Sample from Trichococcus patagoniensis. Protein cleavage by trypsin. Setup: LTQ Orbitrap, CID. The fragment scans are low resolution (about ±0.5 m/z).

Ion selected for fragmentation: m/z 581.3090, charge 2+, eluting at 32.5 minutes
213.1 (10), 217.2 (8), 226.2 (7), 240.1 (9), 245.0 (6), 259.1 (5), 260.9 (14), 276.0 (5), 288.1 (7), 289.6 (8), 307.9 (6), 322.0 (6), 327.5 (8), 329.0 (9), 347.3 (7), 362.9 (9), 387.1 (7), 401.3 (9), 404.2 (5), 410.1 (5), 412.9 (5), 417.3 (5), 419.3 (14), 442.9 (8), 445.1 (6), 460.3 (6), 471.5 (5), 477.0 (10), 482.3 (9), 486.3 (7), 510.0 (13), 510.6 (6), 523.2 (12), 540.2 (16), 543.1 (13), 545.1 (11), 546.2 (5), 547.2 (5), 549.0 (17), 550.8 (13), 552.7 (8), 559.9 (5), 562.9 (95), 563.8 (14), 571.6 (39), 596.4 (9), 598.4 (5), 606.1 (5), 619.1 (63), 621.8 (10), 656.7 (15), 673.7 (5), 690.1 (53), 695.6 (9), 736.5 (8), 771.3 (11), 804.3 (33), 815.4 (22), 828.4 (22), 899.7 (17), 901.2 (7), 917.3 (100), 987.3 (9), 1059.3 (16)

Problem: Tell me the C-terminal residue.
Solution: Lysine (K).

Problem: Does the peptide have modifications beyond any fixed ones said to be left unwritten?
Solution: No.

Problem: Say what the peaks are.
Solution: 260.9 y2; 619.1 y5; 690.1 y6; 804.3 y7; 917.3 y8; 245.0 b2; 543.1 b5; 901.2 b8; 987.3 a9

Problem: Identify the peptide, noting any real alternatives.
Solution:
* MLLNAMNINK (98%)

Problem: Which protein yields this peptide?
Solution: Amino acid ABC transporter ATP-binding protein (PAAT family) (C8U37_101160, A0A2T5IR73), residues 1 to 10.

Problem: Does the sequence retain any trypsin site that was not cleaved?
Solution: Zero missed sites.

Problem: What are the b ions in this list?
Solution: b2, b5 and b8.

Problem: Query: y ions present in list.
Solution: y2, y5, y6, y7 and y8.